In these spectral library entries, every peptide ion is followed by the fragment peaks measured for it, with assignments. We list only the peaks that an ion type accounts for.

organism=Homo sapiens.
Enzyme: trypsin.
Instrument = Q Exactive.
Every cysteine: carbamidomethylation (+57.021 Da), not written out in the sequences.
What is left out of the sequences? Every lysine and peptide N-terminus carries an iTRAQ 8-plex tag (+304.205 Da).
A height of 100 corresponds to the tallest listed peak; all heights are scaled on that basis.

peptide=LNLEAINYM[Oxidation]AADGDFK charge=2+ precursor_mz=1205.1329
ion 136.076: 35 (imm(Y))
ion 305.209: 55 (cleaved tag)
ion 390.299: 11 (a1)
ion 418.292: 100 (b1)
ion 451.314: 81 (y1)
ion 532.334: 71 (b2)
ion 598.379: 54 (y2)
ion 617.421: 23 (a3)
ion 645.420: 44 (b3)
ion 770.421: 41 (y4)
ion 774.463: 66 (b4)
ion 845.500: 56 (b5)
ion 958.585: 23 (b6)
ion 1072.613: 12 (b7)
ion 1235.665: 8 (b8)
Estimated probability: 99%